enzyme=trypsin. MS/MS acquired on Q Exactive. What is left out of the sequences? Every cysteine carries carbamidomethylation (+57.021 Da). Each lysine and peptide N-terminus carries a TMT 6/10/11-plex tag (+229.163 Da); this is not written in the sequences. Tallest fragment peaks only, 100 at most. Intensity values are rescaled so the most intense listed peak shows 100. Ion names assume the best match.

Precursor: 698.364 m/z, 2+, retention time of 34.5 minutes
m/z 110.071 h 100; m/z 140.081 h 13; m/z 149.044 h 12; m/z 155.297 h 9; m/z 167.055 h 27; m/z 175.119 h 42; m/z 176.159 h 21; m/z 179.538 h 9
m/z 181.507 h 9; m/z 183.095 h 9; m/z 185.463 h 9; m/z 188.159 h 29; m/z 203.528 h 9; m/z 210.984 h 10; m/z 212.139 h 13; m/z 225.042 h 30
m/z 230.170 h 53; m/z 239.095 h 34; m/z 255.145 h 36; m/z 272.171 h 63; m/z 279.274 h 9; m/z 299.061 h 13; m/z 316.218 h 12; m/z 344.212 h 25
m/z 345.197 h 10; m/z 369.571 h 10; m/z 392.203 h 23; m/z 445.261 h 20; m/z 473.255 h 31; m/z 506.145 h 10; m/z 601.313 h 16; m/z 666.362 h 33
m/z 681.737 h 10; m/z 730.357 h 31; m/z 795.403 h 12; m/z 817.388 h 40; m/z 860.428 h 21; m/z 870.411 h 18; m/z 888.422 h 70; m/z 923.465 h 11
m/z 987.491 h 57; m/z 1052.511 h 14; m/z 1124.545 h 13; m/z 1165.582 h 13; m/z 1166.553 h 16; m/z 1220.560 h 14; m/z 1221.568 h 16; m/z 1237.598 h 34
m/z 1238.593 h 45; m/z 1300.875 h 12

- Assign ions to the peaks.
    175.119 y1
  272.171 y2
  666.362 y6
  795.403 y7
  923.465 y8
  1052.511 y9
  344.212 b1
  473.255 b2
  601.313 b3
  730.357 b4
  817.388 b5
  888.422 b6
  987.491 b7
  1124.545 b8
  255.145 y2-NH3
  392.203 y3-NH3
  870.411 b6-H2O
  316.218 a1
  445.261 a2
  860.428 a6
  110.071 imm. H
  230.170 cleaved tag

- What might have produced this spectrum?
  NEQESAVHPR, 99%

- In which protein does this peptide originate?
  Drebrin-like protein (DBNL, Q9UJU6), residues 249 to 258.